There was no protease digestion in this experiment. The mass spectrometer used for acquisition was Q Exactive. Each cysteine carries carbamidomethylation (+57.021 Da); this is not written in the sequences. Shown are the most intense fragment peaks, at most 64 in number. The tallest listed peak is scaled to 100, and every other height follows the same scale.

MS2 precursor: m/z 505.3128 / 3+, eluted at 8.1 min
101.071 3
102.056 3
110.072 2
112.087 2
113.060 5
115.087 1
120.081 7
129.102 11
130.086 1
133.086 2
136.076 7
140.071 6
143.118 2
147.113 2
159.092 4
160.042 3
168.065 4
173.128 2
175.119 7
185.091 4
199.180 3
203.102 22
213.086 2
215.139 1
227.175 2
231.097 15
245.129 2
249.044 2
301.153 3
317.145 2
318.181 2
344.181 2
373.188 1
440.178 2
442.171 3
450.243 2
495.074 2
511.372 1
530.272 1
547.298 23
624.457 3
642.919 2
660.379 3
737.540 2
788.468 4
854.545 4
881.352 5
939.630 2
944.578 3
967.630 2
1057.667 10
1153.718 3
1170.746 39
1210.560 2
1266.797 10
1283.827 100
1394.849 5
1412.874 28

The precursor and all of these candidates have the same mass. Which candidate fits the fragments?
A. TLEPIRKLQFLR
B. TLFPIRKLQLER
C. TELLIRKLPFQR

Final answer: C, TELLIRKLPFQR.

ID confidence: very high
Ions assigned: 101.071 is imm Q | 102.056 is imm E | 112.087 is imm R-NH3 | 120.081 is imm F | 175.119 is y1 | 199.180 is int. LL-CO | 203.102 is a2 | 213.086 is b2-H2O | 227.175 is int. LL | 231.097 is b2 | 245.129 is int. PF | 344.181 is b3 | 373.188 is int. PFQ | 450.243 is y3 | 511.372 is int. LIRK | 530.272 is y4-NH3 | 547.298 is y4 | 660.379 is y5 | 854.545 is b7 | 939.630 is a8 | 944.578 is y7 | 967.630 is b8 | 1057.667 is y8 | 1153.718 is y9-NH3 | 1170.746 is y9 | 1266.797 is y10-NH3 | 1283.827 is y10 | 1394.849 is y11-H2O | 1412.874 is y11